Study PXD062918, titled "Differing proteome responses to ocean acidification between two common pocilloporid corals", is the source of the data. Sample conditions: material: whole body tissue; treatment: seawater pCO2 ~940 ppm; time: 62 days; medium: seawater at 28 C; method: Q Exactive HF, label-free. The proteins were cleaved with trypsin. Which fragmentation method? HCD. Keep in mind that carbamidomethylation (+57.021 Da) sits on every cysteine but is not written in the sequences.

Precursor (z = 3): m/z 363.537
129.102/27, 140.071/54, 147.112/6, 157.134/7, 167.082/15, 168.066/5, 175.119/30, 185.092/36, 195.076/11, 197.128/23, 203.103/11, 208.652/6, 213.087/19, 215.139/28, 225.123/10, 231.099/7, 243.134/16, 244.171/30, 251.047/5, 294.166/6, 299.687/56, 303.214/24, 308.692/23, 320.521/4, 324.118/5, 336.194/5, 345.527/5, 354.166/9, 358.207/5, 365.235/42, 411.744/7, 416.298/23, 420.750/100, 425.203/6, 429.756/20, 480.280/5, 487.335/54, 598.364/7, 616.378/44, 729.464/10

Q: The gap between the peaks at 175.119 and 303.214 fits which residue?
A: Gap of 128.095 observed, consistent with residue mass 128.095 for lysine (K).

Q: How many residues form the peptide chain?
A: Peptide length = 9 residues.

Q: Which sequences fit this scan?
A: ETELEALKR (0.99)

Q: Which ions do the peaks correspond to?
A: y7-H2O 2+ (420.750); y5-H2O 2+ (299.687); y4 (487.335); y5 (616.378); y6 2+ (365.235); y1 (175.119); y4 2+ (244.171); int(EL-CO) (215.139); y2 (303.214); y5 2+ (308.692); y3 (416.298); y7 2+ (429.756); b2-H2O (213.087); int(EL) (243.134); a2 (203.103); int(EL-H2O) (225.123); y6 (729.464); y5-H2O (598.364); b2 (231.099); y3 2+ (208.652); y8 2+ (480.280); y8 3+ (320.521)